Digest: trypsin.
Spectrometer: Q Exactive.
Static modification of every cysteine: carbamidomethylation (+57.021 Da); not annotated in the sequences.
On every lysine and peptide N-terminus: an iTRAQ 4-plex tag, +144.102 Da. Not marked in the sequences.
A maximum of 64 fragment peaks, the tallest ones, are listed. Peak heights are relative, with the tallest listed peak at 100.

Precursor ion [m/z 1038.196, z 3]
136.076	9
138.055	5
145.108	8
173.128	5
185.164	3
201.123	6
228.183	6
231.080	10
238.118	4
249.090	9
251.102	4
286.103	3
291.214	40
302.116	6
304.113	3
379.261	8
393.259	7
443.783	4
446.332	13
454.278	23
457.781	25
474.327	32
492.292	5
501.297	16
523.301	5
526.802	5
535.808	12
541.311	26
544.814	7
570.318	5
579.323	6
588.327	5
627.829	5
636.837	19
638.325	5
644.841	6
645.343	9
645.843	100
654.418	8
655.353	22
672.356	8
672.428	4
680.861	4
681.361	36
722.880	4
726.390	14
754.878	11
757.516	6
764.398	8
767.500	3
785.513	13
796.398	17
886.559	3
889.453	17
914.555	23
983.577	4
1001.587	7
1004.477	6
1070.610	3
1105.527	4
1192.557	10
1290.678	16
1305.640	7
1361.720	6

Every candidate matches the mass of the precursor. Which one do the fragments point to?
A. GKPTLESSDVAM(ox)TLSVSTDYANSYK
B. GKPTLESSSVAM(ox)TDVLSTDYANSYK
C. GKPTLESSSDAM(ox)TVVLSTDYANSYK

C
How many b and y ions does each candidate match? 18 for A, 20 for B and 25 for C.

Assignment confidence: 99%
Matched peaks:
291.214 y1
454.278 y2
541.311 y3
655.353 y4
726.390 y5
889.453 y6
1004.477 y7
1105.527 y8
1192.557 y9
1305.640 y10
474.327 b2
672.428 b4
785.513 b5
393.259 b5^2
914.555 b6
457.781 b6^2
1001.587 b7
501.297 b7^2
544.814 b8^2
588.327 b9^2
1290.678 b10
645.843 b10^2
1361.720 b11
681.361 b11^2
754.878 b12^2
523.301 y3-H2O
638.325 y4-NH3
654.418 b4-H2O
767.500 b5-H2O
983.577 b7-H2O
492.292 b7-H2O^2
1070.610 b8-H2O
535.808 b8-H2O^2
579.323 b9-H2O^2
636.837 b10-H2O^2
672.356 b11-H2O^2
796.398 b13-H2O^2
446.332 a2
757.516 a5
886.559 a6
173.128 internal TV-CO
201.123 internal TV
231.080 internal M(ox)T-H2O
249.090 internal M(ox)T
251.102 internal SY
286.103 internal ESS-H2O
304.113 internal ESS
136.076 Imm-Y
145.108 intact tag